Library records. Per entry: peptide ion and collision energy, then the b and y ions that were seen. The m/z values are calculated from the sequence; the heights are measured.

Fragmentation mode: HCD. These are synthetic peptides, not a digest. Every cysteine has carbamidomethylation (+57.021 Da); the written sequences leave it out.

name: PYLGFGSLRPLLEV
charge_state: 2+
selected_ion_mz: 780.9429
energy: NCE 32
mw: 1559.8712
MZ: [118.086,247.129,261.123,360.213,374.207,431.229,473.297,496.272,544.798,570.350,578.297,601.340,635.319,650.885,657.882,722.403,726.451,732.417,835.435,839.535,926.567,983.588,991.536,1088.589,1130.657,1187.678,1201.673,1300.762,1314.757,1443.799,1463.826]
rel: [1,1,100,1,16,9,1,1,1,4,2,2,1,1,1,2,3,1,1,3,4,22,3,2,10,39,3,31,2,1,7]
assignment: ["y1","y2","b2","y3","b3","b4","y4","b9^2","b10^2","y5","b5","b11^2","b6","y12^2","b12^2","b13^2","y6","y13^2","b8","y7","y8","y9","b9","b10","y10","y11","b11","y12","b12","b13","y13"]

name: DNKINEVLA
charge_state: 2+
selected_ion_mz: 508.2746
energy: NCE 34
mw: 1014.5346
MZ: [203.139,230.077,293.153,302.207,357.674,358.172,407.209,471.256,585.299,714.342,813.410,926.494]
rel: [77,6,2,1,21,18,1,20,15,100,46,2]
assignment: ["y2","b2","b5^2","y3","b6^2","b3","b7^2","b4","b5","b6","b7","b8"]

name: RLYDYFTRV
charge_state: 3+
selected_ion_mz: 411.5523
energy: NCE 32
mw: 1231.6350
MZ: [118.086,270.192,375.235,433.256,522.303,548.283,685.367,711.346]
rel: [12,15,50,16,57,100,6,16]
assignment: ["y1","b2","y3","b3","y4","b4","y5","b5"]